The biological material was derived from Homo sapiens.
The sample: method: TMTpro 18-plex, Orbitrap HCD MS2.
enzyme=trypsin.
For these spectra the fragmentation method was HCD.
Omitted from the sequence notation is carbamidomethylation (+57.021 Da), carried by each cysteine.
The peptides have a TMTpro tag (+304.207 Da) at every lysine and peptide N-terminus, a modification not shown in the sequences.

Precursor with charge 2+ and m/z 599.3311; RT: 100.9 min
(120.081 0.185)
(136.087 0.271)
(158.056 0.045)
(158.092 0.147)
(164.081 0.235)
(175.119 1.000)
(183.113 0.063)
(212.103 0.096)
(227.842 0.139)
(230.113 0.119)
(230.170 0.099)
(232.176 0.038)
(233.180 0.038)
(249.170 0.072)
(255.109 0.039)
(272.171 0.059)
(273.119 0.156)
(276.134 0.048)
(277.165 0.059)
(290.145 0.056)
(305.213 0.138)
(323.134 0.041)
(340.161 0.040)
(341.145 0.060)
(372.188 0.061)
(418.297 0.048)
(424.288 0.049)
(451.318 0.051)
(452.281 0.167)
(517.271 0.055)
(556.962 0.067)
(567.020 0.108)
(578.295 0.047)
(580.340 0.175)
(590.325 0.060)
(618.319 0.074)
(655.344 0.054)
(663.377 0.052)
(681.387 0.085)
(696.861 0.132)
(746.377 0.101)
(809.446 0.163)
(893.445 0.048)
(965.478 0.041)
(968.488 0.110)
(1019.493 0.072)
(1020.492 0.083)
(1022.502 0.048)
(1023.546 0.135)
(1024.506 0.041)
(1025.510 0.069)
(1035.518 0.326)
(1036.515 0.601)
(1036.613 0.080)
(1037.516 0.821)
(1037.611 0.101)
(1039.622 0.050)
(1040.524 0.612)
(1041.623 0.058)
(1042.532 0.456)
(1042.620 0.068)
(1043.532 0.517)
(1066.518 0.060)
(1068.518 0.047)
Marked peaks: 175.12 is y1 +R | 290.15 is y2 +D | 517.27 is y4 +QV | 618.32 is y5 +T | 746.38 is y6 +Q | 452.28 is b1 +F | 580.34 is b2 +Q | 681.39 is b3 +T | 809.45 is b4 +Q | 1023.55 is b6 +VD | 158.09 is y1-NH3 | 273.12 is y2-NH3 | 372.19 is y3-NH3 | 663.38 is b3-H2O | 424.29 is a1 | 590.33 is parent-H2O 2+ | 120.08 is immonium F | 305.21 is whole tag
Peptide matches:
#1 FQTQVDR	0.99
Modifications: only the fixed ones | Error: +0.2 ppm | Explained intensity: 31% | Bonds covered: 6 of 6 | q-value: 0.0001 | Protein match: Secernin-2 (SCRN2, Q96FV2) | Protein's organism: Homo sapiens | Observed mass: 1196.648 Da | Stretches of unproven order: none